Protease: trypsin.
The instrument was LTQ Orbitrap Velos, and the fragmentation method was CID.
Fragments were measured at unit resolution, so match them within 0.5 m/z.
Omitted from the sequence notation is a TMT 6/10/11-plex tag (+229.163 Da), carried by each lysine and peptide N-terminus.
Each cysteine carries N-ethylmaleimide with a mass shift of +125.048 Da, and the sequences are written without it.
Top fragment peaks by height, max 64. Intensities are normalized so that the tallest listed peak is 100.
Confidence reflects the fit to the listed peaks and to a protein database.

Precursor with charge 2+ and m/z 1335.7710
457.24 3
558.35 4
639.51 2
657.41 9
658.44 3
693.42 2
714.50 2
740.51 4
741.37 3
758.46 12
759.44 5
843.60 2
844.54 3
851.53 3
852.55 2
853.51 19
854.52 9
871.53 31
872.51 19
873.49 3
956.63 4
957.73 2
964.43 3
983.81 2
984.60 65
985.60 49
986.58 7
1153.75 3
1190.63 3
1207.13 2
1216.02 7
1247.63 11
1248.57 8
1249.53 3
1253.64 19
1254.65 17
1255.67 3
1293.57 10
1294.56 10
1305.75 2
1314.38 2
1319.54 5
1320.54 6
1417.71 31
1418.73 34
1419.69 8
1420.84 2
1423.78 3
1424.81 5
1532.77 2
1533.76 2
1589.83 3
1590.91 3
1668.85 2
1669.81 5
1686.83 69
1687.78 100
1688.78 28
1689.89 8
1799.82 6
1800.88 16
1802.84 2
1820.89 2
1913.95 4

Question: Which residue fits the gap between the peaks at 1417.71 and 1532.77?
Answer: That is a gap of 115.06, so it matches aspartate (D) (residue mass 115.03).

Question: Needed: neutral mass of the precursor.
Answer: Result 2669.527 Da; calc: (m/z − 1.00728) × 2.

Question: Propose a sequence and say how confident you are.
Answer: VQTVTLIPGDGIGPEISASVMK
P(correct): 99%
Not ruled out: nothing close

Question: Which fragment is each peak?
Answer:
  693.42 y4
  851.53 y6
  964.43 y7
  1190.63 y9
  1247.63 y10
  1417.71 y12
  1532.77 y13
  1589.83 y14
  1686.83 y15
  1799.82 y16
  457.24 b2
  558.35 b3
  657.41 b4
  758.46 b5
  871.53 b6
  984.60 b7
  1253.64 b10
  1423.78 b12
  1668.85 y15-H2O
  1669.81 y15-NH3
  740.51 b5-H2O
  853.51 b6-H2O
  1293.57 b11-NH3
  843.60 a6
  956.63 a7
  658.44 b4+i
  759.44 b5+i
  872.51 b6+i
  985.60 b7+i
  1248.57 y10+i
  1254.65 b10+i
  1418.73 y12+i
  1533.76 y13+i
  1590.91 y14+i

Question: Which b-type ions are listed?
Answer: b2, b3, b4, b5, b6, b7, b10 and b12.